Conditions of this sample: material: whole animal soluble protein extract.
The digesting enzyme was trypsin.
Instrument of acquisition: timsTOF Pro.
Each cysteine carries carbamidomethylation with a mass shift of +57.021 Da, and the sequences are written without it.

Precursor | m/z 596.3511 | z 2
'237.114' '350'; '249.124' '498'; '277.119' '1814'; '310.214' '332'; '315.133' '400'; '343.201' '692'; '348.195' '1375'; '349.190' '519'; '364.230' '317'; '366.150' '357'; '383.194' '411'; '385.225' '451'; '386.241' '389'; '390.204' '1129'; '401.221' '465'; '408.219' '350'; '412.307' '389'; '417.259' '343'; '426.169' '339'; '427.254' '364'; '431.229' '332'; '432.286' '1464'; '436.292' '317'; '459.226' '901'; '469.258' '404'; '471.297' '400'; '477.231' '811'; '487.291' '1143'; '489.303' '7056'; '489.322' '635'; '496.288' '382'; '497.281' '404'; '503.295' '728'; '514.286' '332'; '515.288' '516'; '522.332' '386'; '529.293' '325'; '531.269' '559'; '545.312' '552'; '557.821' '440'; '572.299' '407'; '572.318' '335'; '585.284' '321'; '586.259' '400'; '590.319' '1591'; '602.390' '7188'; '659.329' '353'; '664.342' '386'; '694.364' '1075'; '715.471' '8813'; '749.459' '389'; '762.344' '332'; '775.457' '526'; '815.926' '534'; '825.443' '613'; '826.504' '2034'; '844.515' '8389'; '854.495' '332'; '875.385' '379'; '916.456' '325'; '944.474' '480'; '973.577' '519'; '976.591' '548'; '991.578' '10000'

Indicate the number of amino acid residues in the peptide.
The peptide has 11 residues.

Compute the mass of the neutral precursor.
M = (m/z − 1.00728) × 2 = 1190.688 Da.

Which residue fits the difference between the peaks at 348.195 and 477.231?
That is a gap of 129.036, so it matches glutamate (E) (residue mass 129.043).

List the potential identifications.
SLFELIGTIAK, secure

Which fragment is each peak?
249.124 -> int(FE-CO), 277.119 -> int(FE), 343.201 -> int(GTIA), 348.195 -> b3, 390.204 -> int(LFE), 432.286 -> y4, 459.226 -> b4-H2O, 471.297 -> y5-H2O, 477.231 -> b4, 487.291 -> y9-H2O++, 489.303 -> y5, 496.288 -> y9++, 572.299 -> b5-H2O, 590.319 -> b5, 602.390 -> y6, 715.471 -> y7, 826.504 -> y8-H2O, 844.515 -> y8, 973.577 -> y9-H2O, 991.578 -> y9

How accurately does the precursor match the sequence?
Compared with the calculated m/z (596.3528), the error amounts to -2.9 ppm.

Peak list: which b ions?
b3, b4 and b5.

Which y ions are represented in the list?
y4, y5, y6, y7, y8 and y9.